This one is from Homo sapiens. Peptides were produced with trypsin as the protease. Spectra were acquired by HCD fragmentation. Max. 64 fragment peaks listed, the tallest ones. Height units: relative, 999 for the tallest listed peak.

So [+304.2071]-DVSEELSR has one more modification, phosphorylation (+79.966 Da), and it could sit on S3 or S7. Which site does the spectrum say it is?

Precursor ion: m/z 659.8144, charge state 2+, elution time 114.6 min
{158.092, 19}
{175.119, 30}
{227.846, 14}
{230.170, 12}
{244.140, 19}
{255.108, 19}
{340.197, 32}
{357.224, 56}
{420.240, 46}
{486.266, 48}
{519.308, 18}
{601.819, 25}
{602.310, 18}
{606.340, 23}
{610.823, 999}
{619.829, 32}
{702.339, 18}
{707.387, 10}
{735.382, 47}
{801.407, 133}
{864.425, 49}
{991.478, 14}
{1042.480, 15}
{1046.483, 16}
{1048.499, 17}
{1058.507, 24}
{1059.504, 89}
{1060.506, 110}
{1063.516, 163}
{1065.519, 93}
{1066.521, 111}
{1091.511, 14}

Localized to S7: [+304.2071]-DVSEELS[+79.9663]R. Checked against b3 at 606.340, b4 at 735.382 and b5 at 864.425: S7 fits, no fit for S3.

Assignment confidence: confident
Marked peaks:
- precursor-H3PO4^2, 610.82
- y7-H3PO4, 801.41
- y3-H3PO4, 357.22
- b5, 864.43
- y4-H3PO4, 486.27
- b4, 735.38
- b1, 420.24
- y1, 175.12
- b3, 606.34
- y2-H3PO4, 244.14
- y1-NH3, 158.09
- y6-H3PO4, 702.34
- b2, 519.31
- a4, 707.39